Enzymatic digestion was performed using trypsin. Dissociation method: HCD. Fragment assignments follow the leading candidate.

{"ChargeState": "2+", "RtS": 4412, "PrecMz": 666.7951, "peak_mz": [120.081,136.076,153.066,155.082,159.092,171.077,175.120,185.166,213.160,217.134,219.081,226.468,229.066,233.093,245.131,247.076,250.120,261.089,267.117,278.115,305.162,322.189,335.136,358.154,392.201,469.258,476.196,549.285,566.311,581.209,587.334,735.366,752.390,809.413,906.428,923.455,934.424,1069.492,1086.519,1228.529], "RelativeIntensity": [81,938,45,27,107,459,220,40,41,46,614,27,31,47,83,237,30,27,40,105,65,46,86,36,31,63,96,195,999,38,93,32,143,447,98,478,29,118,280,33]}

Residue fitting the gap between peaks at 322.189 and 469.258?
Between the peaks lies a gap of 147.069, matching phenylalanine (F), for which the residue mass is 147.068.

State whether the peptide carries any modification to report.
None.

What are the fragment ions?
175.120 is y1 +R; 322.189 is y2 +F; 469.258 is y3 +F; 566.311 is y4 +P; 752.390 is y5 +W; 809.413 is y6 +G; 923.455 is y7 +N; 1086.519 is y8 +Y; 247.076 is b2 +DM; 581.209 is b5 +YNG; 305.162 is y2-NH3; 549.285 is y4-NH3; 735.366 is y5-NH3; 906.428 is y7-NH3; 1069.492 is y8-NH3; 229.066 is b2-H2O; 219.081 is a2; 217.134 is int PF-CO; 245.131 is int PF; 250.120 is int YN-CO; 278.115 is int YN; 335.136 is int YNG; 358.154 is int NGW; 392.201 is int PFF; 120.081 is imm. F; 136.076 is imm. Y; 159.092 is imm. W

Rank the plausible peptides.
DMYNGWPFFR [99%]

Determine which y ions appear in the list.
y1, y2, y3, y4, y5, y6, y7 and y8.

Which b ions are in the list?
b2 and b5.

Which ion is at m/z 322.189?
The peak at m/z 322.189 is y2: the last 2 residues (FR), charge 1+.

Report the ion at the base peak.
m/z 566.311 is identified as y4, representing the last 4 residues (PFFR), charge 1+.